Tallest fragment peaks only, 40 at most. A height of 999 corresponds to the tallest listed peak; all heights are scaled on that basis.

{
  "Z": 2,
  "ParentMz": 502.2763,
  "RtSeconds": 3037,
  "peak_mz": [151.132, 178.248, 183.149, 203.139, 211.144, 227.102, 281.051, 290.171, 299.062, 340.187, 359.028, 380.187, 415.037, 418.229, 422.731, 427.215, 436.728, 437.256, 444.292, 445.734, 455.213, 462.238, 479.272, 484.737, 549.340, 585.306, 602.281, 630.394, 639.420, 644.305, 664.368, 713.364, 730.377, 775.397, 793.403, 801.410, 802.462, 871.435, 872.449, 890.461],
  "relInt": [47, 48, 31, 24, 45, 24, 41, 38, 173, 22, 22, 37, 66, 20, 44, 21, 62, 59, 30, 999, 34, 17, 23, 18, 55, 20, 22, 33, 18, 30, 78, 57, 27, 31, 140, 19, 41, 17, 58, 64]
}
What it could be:
- LPEDFKAAL 0.99
Mods: none
Theoretical neutral mass: 1002.5386 Da
Precursor error: -0.5 ppm
Backbone bonds with an ion: 8 of 8
Taxon: Homo sapiens
Order not shown by the fragments: none
Fragment ions: a(2) at 183.149, y(2) at 203.139, b(2) at 211.144, int PE at 227.102, b(3) at 340.187, a(4) at 427.215, b(8)^2 at 436.728, y(8)^2 at 445.734, b(4) at 455.213, y(5) at 549.340, b(5) at 602.281, y(6) at 664.368, b(6) at 730.377, y(7)-H2O at 775.397, y(7) at 793.403, b(7) at 801.410, b(8) at 872.449, y(8) at 890.461

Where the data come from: organism=Homo sapiens. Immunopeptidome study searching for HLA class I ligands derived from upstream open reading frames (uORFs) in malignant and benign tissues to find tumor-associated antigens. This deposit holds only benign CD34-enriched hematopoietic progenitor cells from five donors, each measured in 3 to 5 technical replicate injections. Sample details: material: CD34-enriched hematopoietic progenitor cells from mobilized blood; clinical group: benign (no hematological malignancy); extract: HLA class I peptides (W6/32 immunoaffinity); method: nano-LC-MS/MS, Orbitrap Fusion Lumos, CID, positive. No enzymatic digestion preceded the measurement of these peptides. The fragmentation method was CID.